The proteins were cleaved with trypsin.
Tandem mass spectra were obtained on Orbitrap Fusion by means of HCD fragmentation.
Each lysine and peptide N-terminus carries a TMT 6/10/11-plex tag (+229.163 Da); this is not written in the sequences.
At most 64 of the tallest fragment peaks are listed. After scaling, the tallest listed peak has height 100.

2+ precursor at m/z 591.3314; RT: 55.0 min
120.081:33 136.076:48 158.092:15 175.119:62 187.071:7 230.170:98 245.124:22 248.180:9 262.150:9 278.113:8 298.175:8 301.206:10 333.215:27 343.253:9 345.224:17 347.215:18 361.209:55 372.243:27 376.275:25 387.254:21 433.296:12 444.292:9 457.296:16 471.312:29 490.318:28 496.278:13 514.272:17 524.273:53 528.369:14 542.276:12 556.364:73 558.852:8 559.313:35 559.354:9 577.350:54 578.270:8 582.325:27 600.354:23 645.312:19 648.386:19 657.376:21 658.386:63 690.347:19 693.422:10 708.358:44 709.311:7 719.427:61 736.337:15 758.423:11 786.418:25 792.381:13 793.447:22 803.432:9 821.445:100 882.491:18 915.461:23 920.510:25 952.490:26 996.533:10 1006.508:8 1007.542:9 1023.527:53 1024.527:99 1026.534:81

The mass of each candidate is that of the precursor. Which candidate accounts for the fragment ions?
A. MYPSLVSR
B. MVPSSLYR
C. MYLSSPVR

A
b and y ion matches: 9 for A, 4 for B and 6 for C.

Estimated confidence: near certain, 99%
Assigned peaks: 136.076 = imm. Y, 158.092 = y1-17, 175.119 = y1, 230.170 = intact tag, 245.124 = y2-17, 262.150 = y2, 298.175 = internal-PSL, 333.215 = a1, 361.209 = b1, 496.278 = a2, 524.273 = b2, 582.325 = precursor-18^2+, 658.386 = y6, 690.347 = b4-18, 708.358 = b4, 793.447 = a5, 803.432 = b5-18, 821.445 = b5, 920.510 = b6, 1007.542 = b7